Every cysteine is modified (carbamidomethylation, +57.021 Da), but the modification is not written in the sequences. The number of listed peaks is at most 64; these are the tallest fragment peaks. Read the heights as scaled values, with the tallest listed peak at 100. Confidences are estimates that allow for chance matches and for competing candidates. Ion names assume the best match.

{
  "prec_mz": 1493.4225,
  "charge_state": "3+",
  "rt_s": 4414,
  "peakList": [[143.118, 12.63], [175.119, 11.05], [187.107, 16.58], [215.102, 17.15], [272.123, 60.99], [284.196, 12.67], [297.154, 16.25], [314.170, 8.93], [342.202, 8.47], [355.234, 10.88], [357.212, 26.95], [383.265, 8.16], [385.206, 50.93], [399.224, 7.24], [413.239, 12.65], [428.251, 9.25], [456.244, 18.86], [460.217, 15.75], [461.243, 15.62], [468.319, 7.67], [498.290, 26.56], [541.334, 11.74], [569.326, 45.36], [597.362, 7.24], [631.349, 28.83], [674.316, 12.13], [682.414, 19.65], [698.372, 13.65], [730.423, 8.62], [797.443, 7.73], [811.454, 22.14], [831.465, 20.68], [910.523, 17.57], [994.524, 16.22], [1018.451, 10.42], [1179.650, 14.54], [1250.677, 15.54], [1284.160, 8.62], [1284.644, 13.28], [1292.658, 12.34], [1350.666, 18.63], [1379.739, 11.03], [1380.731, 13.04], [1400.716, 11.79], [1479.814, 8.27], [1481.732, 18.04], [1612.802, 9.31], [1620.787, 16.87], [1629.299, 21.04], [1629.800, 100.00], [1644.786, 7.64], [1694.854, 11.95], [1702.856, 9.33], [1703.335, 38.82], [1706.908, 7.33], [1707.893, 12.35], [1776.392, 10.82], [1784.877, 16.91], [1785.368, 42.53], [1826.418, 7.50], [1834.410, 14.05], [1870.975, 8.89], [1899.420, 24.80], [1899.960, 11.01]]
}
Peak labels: 1629.80 y29^2, 272.12 b3, 385.21 b4, 569.33 b6, 1785.37 y31^2 13C, 1703.34 y30^2, 631.35 y6, 357.21 a4, 498.29 b5, 811.45 b8, 831.47 y8, 682.41 b7, 1350.67 y24^2, 1481.73 y26^2, 910.52 b9, 215.10 b2, 1784.88 y31^2, 1620.79 y29-H2O^2, 187.11 a2, 297.15 int. PAQ, 994.52 y9, 460.22 int. PAQY, 461.24 y4, 1250.68 y12, 1179.65 y11, 1834.41 y32^2, 1284.64 y23-NH3^2, 1380.73 y13 13C, 284.20 int. GIL, 413.24 int. ALEV, 1707.89 y16, 674.32 int. PAQYVD, 541.33 a6, 175.12 y1, 1379.74 y13, 355.23 int. GILA, 314.17 int. ALE, 730.42 y7, 1284.16 y23-H2O^2, 342.20 int. LEV, 383.27 int. VGIL
Assignment: DVGILALEVYFPAQYVDQTDLEKYN[+0.9840]NVEAGKYTVGLGQTR (confidence 40%) / DVGILALEVYFPAQYVDQTDLEKYNN[+0.9840]VEAGKYTVGLGQTR (confidence 30%) / DVGILALEVYFPAQYVDQ[+0.9840]TDLEKYNNVEAGKYTVGLGQTR (confidence 25%) / DVGILALEVYFPAQ[+0.9840]YVDQTDLEKYNNVEAGKYTVGLGQTR (confidence 5%)
Too few site-determining ions to place the modification firmly.
Taxon: Homo sapiens
Observed mass: 4477.246 Da

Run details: The sample is from Homo sapiens. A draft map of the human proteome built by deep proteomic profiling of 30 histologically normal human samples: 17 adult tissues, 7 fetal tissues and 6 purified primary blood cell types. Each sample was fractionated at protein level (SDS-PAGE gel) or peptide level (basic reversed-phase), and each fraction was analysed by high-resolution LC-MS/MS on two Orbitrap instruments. The sample: clinical group: histologically normal; time: fetal; material: liver; extract: basic reversed-phase peptide fractionation; method: basic reversed-phase fractionation, LTQ Orbitrap Elite; fraction: 01. Digestion: trypsin. Peptides were fragmented with HCD.